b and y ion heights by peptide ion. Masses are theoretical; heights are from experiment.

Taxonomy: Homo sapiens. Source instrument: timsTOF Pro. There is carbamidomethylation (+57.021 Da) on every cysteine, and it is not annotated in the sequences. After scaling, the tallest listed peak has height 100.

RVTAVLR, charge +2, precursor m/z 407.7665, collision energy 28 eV
{428.262, 81} (b4)
{458.309, 100} (y4)
{527.330, 82} (b5)
{559.356, 99} (y5)
{640.414, 42} (b6)
{658.425, 75} (y6)

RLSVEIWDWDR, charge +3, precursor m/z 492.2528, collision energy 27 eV
{357.224, 100} (b3)
{456.293, 66} (b4)
{585.336, 71} (b5)
{591.252, 65} (y4)
{603.283, 75} (y9(2+))
{777.331, 74} (y5)
{890.416, 63} (y6)

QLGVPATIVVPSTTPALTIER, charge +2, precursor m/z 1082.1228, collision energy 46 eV
{299.171, 76} (b3)
{398.240, 24} (b4)
{566.330, 85} (b6)
{631.377, 81} (y5)
{667.377, 73} (b7)
{879.530, 66} (b9)
{978.598, 99} (b10)
{1001.563, 100} (y9)
{1185.647, 60} (y11)
{1284.716, 90} (y12)
{1383.784, 56} (y13)

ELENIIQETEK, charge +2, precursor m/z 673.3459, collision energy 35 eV
{372.177, 40} (b3)
{377.203, 56} (y3)
{486.219, 45} (b4)
{506.246, 100} (y4)
{599.304, 54} (b5)
{634.304, 78} (y5)
{747.388, 82} (y6)
{860.472, 56} (y7)
{974.515, 40} (y8)
{1070.536, 11} (b9)
{1103.558, 58} (y9)

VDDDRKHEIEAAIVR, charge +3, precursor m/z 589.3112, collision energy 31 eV
{458.309, 28} (y4)
{519.291, 50} (y9(2+))
{529.346, 39} (y5)
{554.773, 50} (b9(2+))
{654.813, 46} (b11(2+))
{658.388, 65} (y6)
{661.389, 55} (y11(2+))
{729.353, 43} (b6)
{771.472, 26} (y7)
{776.416, 73} (y13(2+))
{833.929, 100} (y14(2+))
{900.515, 38} (y8)

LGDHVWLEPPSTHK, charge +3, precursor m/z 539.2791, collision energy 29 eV
{333.682, 69} (y6(2+))
{423.199, 32} (b4)
{475.740, 33} (b8(2+))
{522.267, 58} (b5)
{569.304, 100} (y5)
{666.357, 61} (y6)
{708.346, 27} (b6)
{795.400, 37} (y7)
{821.430, 32} (b7)

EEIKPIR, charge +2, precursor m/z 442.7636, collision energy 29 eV
{259.092, 24} (b2)
{288.203, 23} (y2)
{372.177, 18} (b3)
{385.256, 92} (y3)
{500.271, 8} (b4)
{513.351, 56} (y4)
{597.324, 13} (b5)
{626.435, 100} (y5)
{755.477, 31} (y6)

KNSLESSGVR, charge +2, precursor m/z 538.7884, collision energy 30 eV
{505.273, 73} (y5)
{572.304, 85} (b5)
{634.315, 62} (y6)
{659.336, 82} (b6)
{747.400, 100} (y7)
{834.432, 46} (y8)
{902.458, 27} (b9)
{948.474, 91} (y9)

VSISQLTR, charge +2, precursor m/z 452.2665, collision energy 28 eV
{300.192, 44} (b3)
{389.251, 48} (y3)
{517.309, 37} (y4)
{604.341, 100} (y5)
{717.425, 75} (y6)
{804.457, 54} (y7)